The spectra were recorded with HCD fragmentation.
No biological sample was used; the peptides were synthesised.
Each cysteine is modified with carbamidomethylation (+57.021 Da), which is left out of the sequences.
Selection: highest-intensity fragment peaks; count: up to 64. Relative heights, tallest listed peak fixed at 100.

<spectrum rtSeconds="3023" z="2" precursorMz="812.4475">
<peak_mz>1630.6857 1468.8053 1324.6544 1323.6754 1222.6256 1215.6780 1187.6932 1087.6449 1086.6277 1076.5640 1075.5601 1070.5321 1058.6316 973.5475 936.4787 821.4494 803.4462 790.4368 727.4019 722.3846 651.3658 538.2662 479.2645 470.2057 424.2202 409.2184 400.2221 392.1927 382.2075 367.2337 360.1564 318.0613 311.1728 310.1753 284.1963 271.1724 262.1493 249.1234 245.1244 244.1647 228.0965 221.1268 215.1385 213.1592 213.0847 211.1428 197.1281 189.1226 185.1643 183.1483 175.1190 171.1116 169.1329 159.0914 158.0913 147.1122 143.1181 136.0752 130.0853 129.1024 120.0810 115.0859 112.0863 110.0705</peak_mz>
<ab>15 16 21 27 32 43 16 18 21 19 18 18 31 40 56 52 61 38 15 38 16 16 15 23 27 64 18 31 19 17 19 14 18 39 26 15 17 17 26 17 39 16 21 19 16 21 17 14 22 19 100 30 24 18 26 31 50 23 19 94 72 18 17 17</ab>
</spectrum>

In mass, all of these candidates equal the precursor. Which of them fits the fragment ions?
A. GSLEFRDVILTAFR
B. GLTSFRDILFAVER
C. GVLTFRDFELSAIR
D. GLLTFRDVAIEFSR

(D)
Matched fragment ions of the b and y series: 1 for A, 3 for B, 2 for C and 14 for D.

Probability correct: 99%
Peaks accounted for: y1 at 175.1190, y2 at 262.1493, y3 at 409.2184, y4 at 538.2662, y6 at 722.3846, y7 at 821.4494, y8 at 936.4787, y12^2+ at 727.4019, b2 at 171.1116, b3 at 284.1963, b7 at 803.4462, b9 at 973.5475, b10 at 1086.6277, b11 at 1215.6780, y1-NH3 at 158.0913, y2-NH3 at 245.1244, y3-NH3 at 392.1927, y9-NH3 at 1075.5601, y10-NH3 at 1222.6256, y11-NH3 at 1323.6754, b4-H2O at 367.2337, a2 at 143.1181, a10 at 1058.6316, internal LT-H2O at 197.1281, internal LT at 215.1385, internal TF-CO at 221.1268, internal TF at 249.1234, Imm-R-NH3 at 112.0863, Imm-F at 120.0810, y9-NH3 isotope at 1076.5640